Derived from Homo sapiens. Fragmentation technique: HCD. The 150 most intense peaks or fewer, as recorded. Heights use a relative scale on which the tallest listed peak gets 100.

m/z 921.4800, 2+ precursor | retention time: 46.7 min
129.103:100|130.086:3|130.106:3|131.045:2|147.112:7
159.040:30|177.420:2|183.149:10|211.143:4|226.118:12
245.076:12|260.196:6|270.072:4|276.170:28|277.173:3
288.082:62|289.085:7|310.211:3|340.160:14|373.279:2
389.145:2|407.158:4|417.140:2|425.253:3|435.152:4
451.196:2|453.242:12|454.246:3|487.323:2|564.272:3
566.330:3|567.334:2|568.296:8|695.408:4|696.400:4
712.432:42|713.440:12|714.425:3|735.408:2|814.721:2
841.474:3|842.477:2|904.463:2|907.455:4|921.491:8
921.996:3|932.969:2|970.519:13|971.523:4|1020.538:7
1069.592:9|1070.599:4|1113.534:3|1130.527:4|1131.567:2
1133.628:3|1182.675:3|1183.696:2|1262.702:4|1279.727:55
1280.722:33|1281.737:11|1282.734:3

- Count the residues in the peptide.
  Peptide length = 15 residues.

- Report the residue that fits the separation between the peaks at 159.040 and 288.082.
  A difference of 129.042 is observed; it matches glutamate (E), residue mass 129.043.

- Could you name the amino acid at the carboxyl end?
  Lysine (K)

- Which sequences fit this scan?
  (+43.01)-DEFKPLVEEPQNLIK
Estimated confidence: fairly high, 90%
Next best: none

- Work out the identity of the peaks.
  147.112: y1 | 260.196: y2 | 373.279: y3 | 487.323: y4 | 712.432: y6 | 841.474: y7 | 970.519: y8 | 1069.592: y9 | 1182.675: y10 | 1279.727: y11 | 159.040: b1 | 288.082: b2 | 435.152: b3 | 1130.527: b9 | 129.103: y1-H2O | 130.086: y1-NH3 | 695.408: y6-NH3 | 1262.702: y11-NH3 | 270.072: b2-H2O | 417.140: b3-H2O | 131.045: a1 | 407.158: a3 | 183.149: internal PL-CO | 211.143: internal PL | 226.118: internal PQ | 276.170: internal FK | 310.211: internal PLV | 340.160: internal PQN | 453.242: internal PQNL | 566.330: internal PQNLI | 568.296: internal PLVEE | 130.106: y1-H2O iso1 | 277.173: internal FK iso1 | 289.085: b2 iso1 | 454.246: internal PQNL iso1 | 567.334: internal PQNLI iso1 | 713.440: y6 iso1 | 842.477: y7 iso1 | 971.523: y8 iso1 | 1070.599: y9 iso1 | 1280.722: y11 iso1

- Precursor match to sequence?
  Error -6.3 ppm vs. calculated m/z 921.4858.

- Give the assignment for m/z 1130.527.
  The peak at m/z 1130.527 is assigned to b9, which represents the first 9 residues (DEFKPLVEE), charge 1+.

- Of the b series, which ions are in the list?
  b1, b2, b3 and b9.